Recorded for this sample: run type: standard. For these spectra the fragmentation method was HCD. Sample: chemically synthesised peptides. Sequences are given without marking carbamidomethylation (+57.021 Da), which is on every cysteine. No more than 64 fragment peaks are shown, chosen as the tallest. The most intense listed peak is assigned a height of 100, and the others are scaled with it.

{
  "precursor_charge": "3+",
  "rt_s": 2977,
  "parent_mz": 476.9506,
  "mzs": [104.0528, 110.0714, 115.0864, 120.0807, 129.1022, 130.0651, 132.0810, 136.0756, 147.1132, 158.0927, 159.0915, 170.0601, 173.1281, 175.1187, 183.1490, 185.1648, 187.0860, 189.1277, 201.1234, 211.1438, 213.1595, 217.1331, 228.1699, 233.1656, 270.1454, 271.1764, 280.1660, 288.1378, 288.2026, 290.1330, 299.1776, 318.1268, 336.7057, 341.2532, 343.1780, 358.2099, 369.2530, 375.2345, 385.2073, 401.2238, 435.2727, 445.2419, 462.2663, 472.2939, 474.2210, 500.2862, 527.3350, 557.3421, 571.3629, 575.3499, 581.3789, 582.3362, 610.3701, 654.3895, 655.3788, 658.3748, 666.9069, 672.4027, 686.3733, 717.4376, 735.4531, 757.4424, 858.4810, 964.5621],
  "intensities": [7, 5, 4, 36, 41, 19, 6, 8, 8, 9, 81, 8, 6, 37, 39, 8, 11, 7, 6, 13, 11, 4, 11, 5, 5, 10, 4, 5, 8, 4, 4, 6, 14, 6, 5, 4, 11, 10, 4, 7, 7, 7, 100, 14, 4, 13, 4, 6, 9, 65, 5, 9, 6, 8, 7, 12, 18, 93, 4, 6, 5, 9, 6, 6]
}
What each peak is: y1+ (175.1187); y2+ (288.2026); y3+ (375.2345); y4+ (462.2663); y5+ (575.3499); y6+ (672.4027); y6++ (336.7057); y7+ (858.4810); b2+ (228.1699); b3+ (341.2532); b5+ (571.3629); b6+ (757.4424); y1-NH3+ (158.0927); y2-NH3+ (271.1764); y3-NH3+ (358.2099); y4-NH3+ (445.2419); y5-H2O+ (557.3421); y6-H2O+ (654.3895); y6-NH3+ (655.3788); b2-NH3+ (211.1438); int. LS-CO (173.1281); int. LV-CO (185.1648); int. LS (201.1234); int. LV (213.1595); int. MW-CO (290.1330); int. MW (318.1268); int. PLSS (385.2073); int. KLVM (472.2939); immonium M (104.0528); immonium W (159.0915)
Proposed sequence: VKLVMWPLSSLR
Estimated confidence: 0.98
Mods: none
Calculated mass: 1427.8323 Da
Matched intensity: 63%
Precursor neutral mass: 1427.830 Da